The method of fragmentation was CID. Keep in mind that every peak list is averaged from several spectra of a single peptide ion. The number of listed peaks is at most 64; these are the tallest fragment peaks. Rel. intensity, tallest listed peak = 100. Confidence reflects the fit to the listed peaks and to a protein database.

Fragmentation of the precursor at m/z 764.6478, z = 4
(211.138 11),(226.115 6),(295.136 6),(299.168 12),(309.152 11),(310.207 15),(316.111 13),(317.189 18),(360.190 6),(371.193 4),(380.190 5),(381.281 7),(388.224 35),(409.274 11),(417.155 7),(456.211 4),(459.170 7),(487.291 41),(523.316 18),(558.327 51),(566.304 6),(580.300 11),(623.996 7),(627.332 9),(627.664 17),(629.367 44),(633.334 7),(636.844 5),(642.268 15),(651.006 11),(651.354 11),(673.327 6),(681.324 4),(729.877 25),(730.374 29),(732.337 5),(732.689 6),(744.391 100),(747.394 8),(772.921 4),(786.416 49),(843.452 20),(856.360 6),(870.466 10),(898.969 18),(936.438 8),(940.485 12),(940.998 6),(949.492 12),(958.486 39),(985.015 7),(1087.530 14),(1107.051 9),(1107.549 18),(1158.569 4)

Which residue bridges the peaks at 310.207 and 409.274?
The gap equals 99.067 and corresponds to valine (V), which has a residue mass of 99.068.

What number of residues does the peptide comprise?
A total of 31 residues.

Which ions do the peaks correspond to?
  211.14 b2
  226.12 int. PAG
  310.21 b3
  316.11 int. AED
  317.19 y3
  371.19 y4-NH3
  381.28 a4
  388.22 y4
  409.27 b4
  417.16 int. TAED
  459.17 int. EDVD
  487.29 y5
  523.32 b5
  558.33 y6
  580.30 b11++
  629.37 y7
  636.84 b12++
  729.88 b14++
  730.37 b14++ M+1
  744.39 y8
  786.42 b15++
  843.45 y9
  870.47 b17++
  898.97 b18++
  940.49 y10-H2O
  941.00 b19-NH3++
  949.49 b19++
  958.49 y10
  985.02 b20++
  1087.53 y11
  1107.05 b22++
  1107.55 b22++ M+1
  1158.57 y12

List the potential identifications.
LPVVNPTTEAHIGEIPAGTAEDVDAAVAAAR
Match probability: 0.99